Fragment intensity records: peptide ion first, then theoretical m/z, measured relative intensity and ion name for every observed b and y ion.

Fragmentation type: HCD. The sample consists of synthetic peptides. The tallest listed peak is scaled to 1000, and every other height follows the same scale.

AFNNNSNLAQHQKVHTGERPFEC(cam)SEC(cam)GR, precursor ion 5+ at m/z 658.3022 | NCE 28
175.1190 = 66 (y1)
219.1128 = 849 (b2)
232.1404 = 27 (y2)
333.1557 = 90 (b3)
392.1711 = 164 (y3)
447.1987 = 39 (b4)
521.2137 = 43 (y4)
561.2416 = 40 (b5)
571.2237 = 22 (y9^2)
574.5755 = 244 (y14^3)
607.5983 = 74 (y15^3)
649.2742 = 112 (y10^2)
650.2966 = 139 (y16^3)
670.3105 = 17 (b12^2)
692.9828 = 163 (y17^3)
781.3553 = 223 (y19^3)
792.8301 = 686 (y13^2)
805.0343 = 1000 (y20^3)
842.7290 = 342 (y21^3)
861.3596 = 716 (y14^2)
875.4006 = 123 (b8)
880.7433 = 342 (y22^3)
909.7540 = 573 (y23^3)
910.8938 = 178 (y15^2)
947.7683 = 293 (y24^3)
974.9413 = 160 (y16^2)
985.7826 = 48 (y25^3)
1038.9706 = 132 (y17^2)
1107.5000 = 80 (y18^2)
1141.4401 = 52 (y9)
1171.5293 = 40 (y19^2)
1207.0479 = 41 (y20^2)

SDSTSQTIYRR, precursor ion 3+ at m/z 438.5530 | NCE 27
175.1190 = 25 (y1)
203.0663 = 146 (b2)
247.6453 = 1 (y3^2)
290.0983 = 11 (b3)
304.1874 = 3 (y4^2)
331.2201 = 2 (y2)
354.7112 = 8 (y5^2)
418.7405 = 24 (y6^2)
462.2565 = 219 (y7^2)
494.2834 = 4 (y3)
512.7803 = 206 (y8^2)
556.2964 = 1000 (y9^2)
607.3674 = 3 (y4)
613.8098 = 214 (y10^2)
708.4152 = 5 (y5)
836.4737 = 1 (y6)
923.5057 = 1 (y7)

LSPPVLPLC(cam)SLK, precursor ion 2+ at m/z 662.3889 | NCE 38
147.1128 = 121 (y1)
201.1234 = 29 (b2)
260.1969 = 42 (y2)
298.1761 = 5 (b3)
347.2289 = 61 (y3)
359.2018 = 36 (y6^2)
415.7439 = 29 (y7^2)
494.2973 = 18 (b5)
507.2596 = 137 (y4)
513.8044 = 240 (y9^2)
562.3308 = 574 (y10^2)
620.3436 = 39 (y5)
717.3964 = 1000 (y6)
830.4804 = 484 (y7)
929.5488 = 192 (y8)
977.5488 = 24 (b9)
1026.6016 = 492 (y9)
1123.6544 = 52 (y10)

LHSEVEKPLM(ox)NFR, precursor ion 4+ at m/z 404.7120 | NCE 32
175.1190 = 408 (y1)
251.1503 = 1000 (b2)
292.1365 = 18 (y4^2)
322.1874 = 323 (y2)
338.1823 = 279 (b3)
348.1716 = 21 (b6^2)
397.2049 = 214 (y6^2)
436.2303 = 637 (y3)
460.7455 = 91 (b8^2)
461.2524 = 98 (y7^2)
467.2249 = 447 (b4)
517.2875 = 176 (b9^2)
525.7737 = 24 (y8^2)
566.2933 = 111 (b5)
575.3079 = 40 (y9^2)
583.2657 = 102 (y4)
695.3359 = 104 (b6)
696.3497 = 124 (y5)
793.4025 = 264 (y6)
823.4308 = 38 (b7)

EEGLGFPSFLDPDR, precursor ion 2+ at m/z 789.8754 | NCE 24
175.1190 = 22 (y1)
259.0925 = 37 (b2)
316.1139 = 84 (b3)
387.1987 = 178 (y3)
429.1980 = 39 (b4)
473.7351 = 85 (y8^2)
502.2256 = 65 (y4)
547.2693 = 32 (y9^2)
575.7800 = 5 (y10^2)
615.3097 = 9 (y5)
632.3220 = 17 (y11^2)
633.2878 = 132 (b6)
660.8328 = 34 (y12^2)
730.3406 = 8 (b7)
762.3781 = 25 (y6)
817.3727 = 4 (b8)
849.4101 = 40 (y7)
946.4629 = 1000 (y8)
964.4411 = 8 (b9)
1077.5251 = 13 (b10)
1093.5312 = 100 (y9)
1150.5527 = 297 (y10)
1192.5521 = 17 (b11)
1263.6368 = 18 (y11)
1320.6583 = 51 (y12)

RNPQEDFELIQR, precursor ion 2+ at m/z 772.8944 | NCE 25
175.1190 = 288 (y1)
271.1513 = 231 (b2)
303.1775 = 30 (y2)
416.2616 = 27 (y3)
444.2039 = 23 (b7^2)
496.2627 = 18 (b4)
508.7253 = 43 (b8^2)
529.3456 = 336 (y4)
565.2673 = 56 (b9^2)
625.3052 = 172 (b5)
637.8224 = 68 (y10^2)
694.8439 = 46 (y11^2)
740.3322 = 1000 (b6)
805.4567 = 941 (y6)
887.4006 = 35 (b7)
920.4836 = 112 (y7)
1016.4432 = 296 (b8)
1129.5272 = 121 (b9)
1242.6113 = 123 (b10)
1274.6376 = 162 (y10)
1370.6699 = 174 (b11)
1388.6804 = 157 (y11)

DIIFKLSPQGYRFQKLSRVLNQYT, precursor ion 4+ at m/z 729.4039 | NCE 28
120.0655 = 255 (y1)
229.1183 = 202 (b2)
283.1288 = 121 (y2)
342.2024 = 109 (b3)
489.2708 = 28 (b4)
617.3657 = 17 (b5)
645.6999 = 30 (b16^3)
709.8932 = 32 (b12^2)
726.7443 = 20 (b18^3)
729.0553 = 307 (y18^3)
730.4498 = 23 (b6)
759.7671 = 28 (b19^3)
797.4617 = 100 (b20^3)
809.4483 = 84 (y20^3)
817.4818 = 40 (b7)
835.4761 = 209 (b21^3)
847.4567 = 39 (b14^2)
858.4711 = 81 (y21^3)
878.1622 = 1000 (b22^3)
896.1658 = 69 (y22^3)
908.4968 = 62 (y14^2)
911.5042 = 28 (b15^2)
932.5167 = 263 (b23^3)
980.5160 = 24 (y8)
1049.5632 = 28 (y17^2)
1093.6000 = 40 (y9)

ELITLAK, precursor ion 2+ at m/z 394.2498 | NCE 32
147.1128 = 399 (y1)
218.1499 = 652 (y2)
243.1339 = 69 (b2)
273.1865 = 18 (y5^2)
331.2340 = 345 (y3)
432.2816 = 1000 (y4)
545.3657 = 446 (y5)
658.4498 = 36 (y6)

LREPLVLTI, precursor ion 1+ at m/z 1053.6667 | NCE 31
270.1924 = 86 (b2)
399.2350 = 291 (b3)
708.4403 = 88 (b6)
821.5244 = 90 (b7)
922.5720 = 100 (b8)
940.5826 = 1000 (y8)

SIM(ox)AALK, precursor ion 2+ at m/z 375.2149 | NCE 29
147.1128 = 330 (y1)
201.1234 = 277 (b2)
260.1969 = 272 (y2)
275.1569 = 8 (y5^2)
331.2340 = 189 (y3)
331.6989 = 102 (y6^2)
348.1588 = 58 (b3)
402.2711 = 346 (y4)
419.1959 = 37 (b4)
490.2330 = 21 (b5)
549.3065 = 1000 (y5)
662.3906 = 42 (y6)

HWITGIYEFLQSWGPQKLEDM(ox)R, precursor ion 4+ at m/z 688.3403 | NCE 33
175.1190 = 88 (y1)
322.1544 = 413 (y2)
324.1455 = 151 (b2)
437.2296 = 119 (b3)
545.2715 = 274 (y9^2)
566.2239 = 119 (y4)
595.2987 = 238 (b5)
638.3112 = 245 (y10^2)
679.3079 = 110 (y5)
681.8271 = 674 (y11^2)
708.3828 = 1000 (b6)
745.8564 = 628 (y12^2)
802.3985 = 527 (y13^2)
871.4461 = 351 (b7)
875.9327 = 242 (y14^2)
940.4540 = 200 (y15^2)
1000.4887 = 679 (b8)
1089.5358 = 216 (y9)
1147.5571 = 204 (b9)

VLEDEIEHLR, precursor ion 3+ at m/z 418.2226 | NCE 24
175.1190 = 75 (y1)
213.1346 = 18 (y3^2)
213.1598 = 214 (b2)
277.6559 = 9 (y4^2)
288.2030 = 94 (y2)
334.1979 = 52 (y5^2)
342.2024 = 8 (b3)
398.7192 = 89 (y6^2)
425.2619 = 197 (y3)
456.2327 = 280 (y7^2)
457.2293 = 18 (b4)
520.7540 = 1000 (y8^2)
554.3045 = 355 (y4)
577.2960 = 818 (y9^2)
586.2719 = 10 (b5)
667.3886 = 157 (y5)
796.4312 = 100 (y6)
911.4581 = 192 (y7)
1040.5007 = 34 (y8)

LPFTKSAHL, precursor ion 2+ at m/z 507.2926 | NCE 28
132.1019 = 15 (y1)
211.1441 = 68 (b2)
269.1608 = 37 (y2)
328.6899 = 3 (y6^2)
340.1979 = 11 (y3)
358.2125 = 19 (b3)
402.2242 = 63 (y7^2)
427.2299 = 31 (y4)
441.7452 = 178 (b8^2)
450.7505 = 1000 (y8^2)
459.2602 = 12 (b4)
555.3250 = 46 (y5)
587.3552 = 5 (b5)
656.3726 = 130 (y6)
745.4243 = 4 (b7)
803.4410 = 219 (y7)
882.4832 = 20 (b8)
900.4938 = 95 (y8)